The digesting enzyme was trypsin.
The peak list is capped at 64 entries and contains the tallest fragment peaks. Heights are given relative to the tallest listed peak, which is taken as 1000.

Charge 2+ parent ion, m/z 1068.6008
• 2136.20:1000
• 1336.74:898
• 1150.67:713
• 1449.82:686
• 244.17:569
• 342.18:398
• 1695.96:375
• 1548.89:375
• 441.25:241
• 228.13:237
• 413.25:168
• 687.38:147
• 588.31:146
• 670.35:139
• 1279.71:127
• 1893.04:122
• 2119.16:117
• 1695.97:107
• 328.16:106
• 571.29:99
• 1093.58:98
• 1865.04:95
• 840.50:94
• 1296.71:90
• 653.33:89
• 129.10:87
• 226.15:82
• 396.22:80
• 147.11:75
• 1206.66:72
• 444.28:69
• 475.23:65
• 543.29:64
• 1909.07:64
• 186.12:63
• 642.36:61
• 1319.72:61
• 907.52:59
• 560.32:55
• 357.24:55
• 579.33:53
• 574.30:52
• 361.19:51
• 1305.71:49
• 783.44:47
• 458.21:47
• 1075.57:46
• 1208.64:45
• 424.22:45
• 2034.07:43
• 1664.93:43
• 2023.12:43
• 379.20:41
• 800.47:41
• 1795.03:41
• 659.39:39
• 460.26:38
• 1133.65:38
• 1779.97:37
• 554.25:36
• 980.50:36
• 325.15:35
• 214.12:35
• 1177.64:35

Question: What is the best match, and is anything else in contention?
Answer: LNNVFVIGEPGRPWISLPK
Chance of being right: 99%

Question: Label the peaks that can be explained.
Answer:
  129.10 y1-H2O
  147.11 y1
  186.12 int NV-CO
  214.12 int NV
  226.15 y2-H2O
  228.13 b2
  244.17 y2
  325.15 b3-NH3
  328.16 int NNV
  342.18 b3
  361.19 int NVF
  413.25 a4
  424.22 b4-NH3
  441.25 b4
  444.28 y4
  460.26 int NVFV
  475.23 int NNVF
  560.32 a5
  571.29 b5-NH3
  588.31 b5
  659.39 a6
  670.35 b6-NH3
  687.38 b6
  783.44 b7-NH3
  800.47 b7
  840.50 y7
  1133.65 y10-NH3
  1150.67 y10
  1279.71 y11
  1296.71 b12
  1319.72 y12-NH3
  1336.74 y12
  1449.82 y13
  1548.89 y14
  1695.96 y15
  1795.03 y16
  1865.04 a17
  1893.04 b17
  1909.07 y17
  2023.12 y18
  2136.20 parent